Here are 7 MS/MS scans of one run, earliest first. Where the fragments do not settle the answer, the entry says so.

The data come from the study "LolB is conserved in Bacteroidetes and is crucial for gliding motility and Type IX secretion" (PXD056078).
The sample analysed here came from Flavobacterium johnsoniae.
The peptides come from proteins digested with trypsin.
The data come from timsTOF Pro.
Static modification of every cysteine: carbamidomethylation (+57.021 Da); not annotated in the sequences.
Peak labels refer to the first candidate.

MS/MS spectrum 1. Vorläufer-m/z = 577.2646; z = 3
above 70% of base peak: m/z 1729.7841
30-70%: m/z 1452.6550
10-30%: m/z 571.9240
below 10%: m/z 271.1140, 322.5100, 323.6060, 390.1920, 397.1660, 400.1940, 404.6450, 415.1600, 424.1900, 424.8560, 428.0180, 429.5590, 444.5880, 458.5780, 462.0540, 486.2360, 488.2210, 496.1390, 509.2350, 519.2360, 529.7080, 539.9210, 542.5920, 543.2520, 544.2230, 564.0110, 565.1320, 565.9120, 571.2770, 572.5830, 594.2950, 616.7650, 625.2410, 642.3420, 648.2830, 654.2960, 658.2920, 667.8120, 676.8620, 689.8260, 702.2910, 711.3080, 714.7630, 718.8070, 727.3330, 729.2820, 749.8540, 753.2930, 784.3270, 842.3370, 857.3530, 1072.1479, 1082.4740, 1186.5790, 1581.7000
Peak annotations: {"390.1920": "y4", "397.1660": "b3-H2O", "519.2360": "y5", "544.2230": "b4", "648.2830": "y6", "729.2820": "b6", "857.3530": "b7", "1186.5790": "y11", "1452.6550": "y13"}
Leading candidate: NYHEGQQPKEEGEGK
Confidence: secure, 99%
From protein: Chromosome partitioning protein, ParB family (SAMN05444388_103186, A0A1M7DPR8)
Residues the ladder does not order: N1-Y2, H3-E4, G5-Q6, P8-K9, G12-K15

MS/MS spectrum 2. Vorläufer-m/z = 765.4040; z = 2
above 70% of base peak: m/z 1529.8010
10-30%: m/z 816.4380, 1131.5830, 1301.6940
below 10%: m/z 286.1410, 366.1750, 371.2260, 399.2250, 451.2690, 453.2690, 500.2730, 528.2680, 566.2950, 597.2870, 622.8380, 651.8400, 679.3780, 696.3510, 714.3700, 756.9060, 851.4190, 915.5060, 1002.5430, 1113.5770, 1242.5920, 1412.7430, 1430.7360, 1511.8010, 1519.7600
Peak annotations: {"286.1410": "b3", "399.2250": "b4", "451.2690": "y3", "500.2730": "a5", "528.2680": "b5", "566.2950": "y4", "597.2870": "b6-H2O", "622.8380": "y10(2+)", "679.3780": "y5", "696.3510": "b7-H2O", "714.3700": "b7", "816.4380": "y6", "915.5060": "y7", "1002.5430": "y8", "1113.5770": "y9-H2O", "1131.5830": "y9", "1242.5920": "b11", "1301.6940": "y11", "1430.7360": "y12", "1529.8010": "parent"}
Leading candidate: VEGIESVHLDYIR
Confidence: secure, 99%
From protein: Hypothetical lipoprotein (Fjoh_2036, A5FIA1)
Residues the ladder does not order: I12-R13

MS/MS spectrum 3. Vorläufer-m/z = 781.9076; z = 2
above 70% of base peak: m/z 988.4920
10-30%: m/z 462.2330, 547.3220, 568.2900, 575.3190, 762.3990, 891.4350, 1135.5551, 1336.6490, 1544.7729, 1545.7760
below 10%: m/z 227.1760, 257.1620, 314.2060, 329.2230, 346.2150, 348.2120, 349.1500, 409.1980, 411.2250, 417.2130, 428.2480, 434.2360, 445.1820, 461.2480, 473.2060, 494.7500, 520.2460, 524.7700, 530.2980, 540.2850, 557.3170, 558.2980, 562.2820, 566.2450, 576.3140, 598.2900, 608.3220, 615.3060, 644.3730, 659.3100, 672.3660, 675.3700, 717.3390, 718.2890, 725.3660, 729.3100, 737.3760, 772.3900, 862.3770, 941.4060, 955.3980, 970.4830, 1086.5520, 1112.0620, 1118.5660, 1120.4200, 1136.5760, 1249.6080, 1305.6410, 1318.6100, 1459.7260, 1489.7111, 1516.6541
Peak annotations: {"227.1760": "b2", "257.1620": "y2-H2O", "314.2060": "b3", "346.2150": "y3", "349.1500": "int(SNF)", "411.2250": "b4-NH3", "428.2480": "b4", "462.2330": "int(LSNF)", "494.7500": "y9(2+)", "547.3220": "a5", "557.3170": "b5-H2O", "558.2980": "b5-NH3", "562.2820": "y5", "568.2900": "y10(2+)", "575.3190": "b5", "644.3730": "a6", "672.3660": "b6", "675.3700": "y6", "725.3660": "y13(2+)", "762.3990": "y7", "891.4350": "y8", "970.4830": "y9-H2O", "988.4920": "y9", "1135.5551": "y10", "1249.6080": "y11", "1318.6100": "y12-H2O", "1336.6490": "y12"}
Leading candidate: ILSNFPESLTDAQK
Confidence: secure, 99%
Residues the ladder does not order: T10-D11, A12-K14

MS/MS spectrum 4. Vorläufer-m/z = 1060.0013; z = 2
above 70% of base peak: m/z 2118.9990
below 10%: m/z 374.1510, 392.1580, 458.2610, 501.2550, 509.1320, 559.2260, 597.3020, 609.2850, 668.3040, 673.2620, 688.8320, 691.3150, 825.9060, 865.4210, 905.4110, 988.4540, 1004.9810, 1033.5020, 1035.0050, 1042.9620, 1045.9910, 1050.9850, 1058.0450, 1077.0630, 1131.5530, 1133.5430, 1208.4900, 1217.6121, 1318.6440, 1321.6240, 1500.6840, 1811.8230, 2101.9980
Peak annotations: {"374.1510": "b3-H2O", "392.1580": "b3", "458.2610": "y4", "988.4540": "b8", "1050.9850": "parent-H2O(2+)", "1131.5530": "y11", "2118.9990": "parent"}
Leading candidate: NNYPAELWGGISAQCPVDK
Confidence: uncertain, 60%

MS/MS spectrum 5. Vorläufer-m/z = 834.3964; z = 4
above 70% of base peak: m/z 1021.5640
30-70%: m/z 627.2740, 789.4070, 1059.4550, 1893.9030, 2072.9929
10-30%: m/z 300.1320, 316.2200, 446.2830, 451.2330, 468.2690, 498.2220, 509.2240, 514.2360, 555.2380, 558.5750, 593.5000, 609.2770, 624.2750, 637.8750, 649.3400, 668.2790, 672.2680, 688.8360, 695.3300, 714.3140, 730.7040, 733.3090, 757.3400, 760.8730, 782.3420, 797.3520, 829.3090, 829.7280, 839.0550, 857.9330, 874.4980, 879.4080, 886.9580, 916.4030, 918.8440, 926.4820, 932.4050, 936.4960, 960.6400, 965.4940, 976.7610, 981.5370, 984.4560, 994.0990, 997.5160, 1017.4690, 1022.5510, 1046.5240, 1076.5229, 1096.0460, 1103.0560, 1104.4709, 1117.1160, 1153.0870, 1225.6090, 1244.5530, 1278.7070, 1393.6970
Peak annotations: {"609.2770": "b6-H2O", "714.3140": "b7", "782.3420": "b14(2+)", "797.3520": "b8-H2O", "857.9330": "y17(2+)", "1244.5530": "b11", "2072.9929": "y21-H2O"}
Leading candidate: HGGDIFSTDQWYGVGTGLTNETAGNNDLGIPK
Confidence: uncertain, 60%

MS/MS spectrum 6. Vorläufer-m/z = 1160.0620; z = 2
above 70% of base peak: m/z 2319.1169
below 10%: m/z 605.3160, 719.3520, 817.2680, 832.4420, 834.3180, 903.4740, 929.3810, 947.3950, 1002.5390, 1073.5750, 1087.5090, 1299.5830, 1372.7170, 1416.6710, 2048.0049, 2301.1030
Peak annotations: {"605.3160": "y5", "719.3520": "y6", "832.4420": "y7", "834.3180": "b8", "903.4740": "y8", "929.3810": "b9-H2O", "947.3950": "b9", "1002.5390": "y9", "1073.5750": "y10", "1299.5830": "b13-H2O", "1372.7170": "y13", "1416.6710": "b14", "2319.1169": "parent"}
Leading candidate: SGETEDNTIADLAVALNCGQIK
Confidence: probable, 90%
From protein: Enolase (eno, A5FN12)
Residues the ladder does not order: S1-T8, A10-L12, C18-K22

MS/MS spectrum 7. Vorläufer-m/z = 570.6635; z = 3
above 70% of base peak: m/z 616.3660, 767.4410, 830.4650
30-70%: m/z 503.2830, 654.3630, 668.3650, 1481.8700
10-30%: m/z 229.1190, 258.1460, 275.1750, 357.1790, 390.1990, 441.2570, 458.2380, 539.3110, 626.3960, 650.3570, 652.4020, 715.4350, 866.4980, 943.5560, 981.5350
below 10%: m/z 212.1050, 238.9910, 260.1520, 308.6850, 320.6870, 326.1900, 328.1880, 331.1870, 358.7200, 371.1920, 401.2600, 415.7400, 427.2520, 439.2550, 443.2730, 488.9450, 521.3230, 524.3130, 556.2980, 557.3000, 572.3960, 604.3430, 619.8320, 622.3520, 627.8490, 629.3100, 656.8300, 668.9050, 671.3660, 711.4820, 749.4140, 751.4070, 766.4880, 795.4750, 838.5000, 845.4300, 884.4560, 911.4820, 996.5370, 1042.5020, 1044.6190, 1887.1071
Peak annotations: {"229.1190": "b2", "258.1460": "y2-NH3", "275.1750": "y2", "308.6850": "y5(2+)", "328.1880": "int(VLD)", "357.1790": "int(LDQ)", "390.1990": "y3", "415.7400": "y7(2+)", "439.2550": "b4", "503.2830": "y4", "616.3660": "y5", "627.8490": "y11-NH3(2+)", "650.3570": "b6-H2O", "652.4020": "int(PITQVL)", "668.3650": "b6", "715.4350": "y6", "749.4140": "b7-H2O", "767.4410": "b7", "830.4650": "y7", "943.5560": "y8", "1481.8700": "y13"}
Leading candidate: IDPITQVLDVILDQK
Confidence: secure, 99%
From protein: Pyruvate dehydrogenase E1 component subunit alpha (pdhA, A0A1M5GET3)
Residues the ladder does not order: I1-D2, P3-I4, T5-Q6, Q14-K15